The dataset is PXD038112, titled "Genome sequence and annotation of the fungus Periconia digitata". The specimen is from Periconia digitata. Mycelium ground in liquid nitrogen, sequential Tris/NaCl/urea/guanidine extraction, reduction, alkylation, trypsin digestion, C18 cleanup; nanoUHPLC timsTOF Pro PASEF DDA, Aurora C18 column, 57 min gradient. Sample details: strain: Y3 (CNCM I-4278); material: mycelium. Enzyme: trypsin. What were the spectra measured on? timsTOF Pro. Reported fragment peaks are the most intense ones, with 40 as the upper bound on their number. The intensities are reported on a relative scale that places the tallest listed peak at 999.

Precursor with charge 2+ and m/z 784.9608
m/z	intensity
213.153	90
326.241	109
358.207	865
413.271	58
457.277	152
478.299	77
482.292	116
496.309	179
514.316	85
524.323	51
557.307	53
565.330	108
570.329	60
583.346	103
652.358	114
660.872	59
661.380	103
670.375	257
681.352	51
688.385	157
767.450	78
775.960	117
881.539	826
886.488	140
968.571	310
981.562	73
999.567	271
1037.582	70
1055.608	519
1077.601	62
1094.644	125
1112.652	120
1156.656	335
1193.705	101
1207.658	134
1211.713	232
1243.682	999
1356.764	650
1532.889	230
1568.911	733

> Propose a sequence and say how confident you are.
VLISTSSPLTLVPNK - near certain, 99%

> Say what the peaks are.
b3 (326.24) | y3 (358.21) | b4 (413.27) | y4 (457.28) | b5-H2O (496.31) | b5 (514.32) | b6-H2O (583.35) | b7-H2O (670.38) | b7 (688.39) | prec-H2O++ (775.96) | y8 (881.54) | y9 (968.57) | b10-H2O (981.56) | b10 (999.57) | y10-H2O (1037.58) | y10 (1055.61) | b11-H2O (1094.64) | b11 (1112.65) | y11 (1156.66) | b12-H2O (1193.71) | b12 (1211.71) | y12 (1243.68) | y13 (1356.76) | prec (1568.91)

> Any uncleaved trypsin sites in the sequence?
No missed sites.

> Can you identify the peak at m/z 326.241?
The signal at m/z 326.241 is annotated b3: the first 3 residues (VLI), charge 1+.

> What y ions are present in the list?
y3, y4, y8, y9, y10, y11, y12 and y13.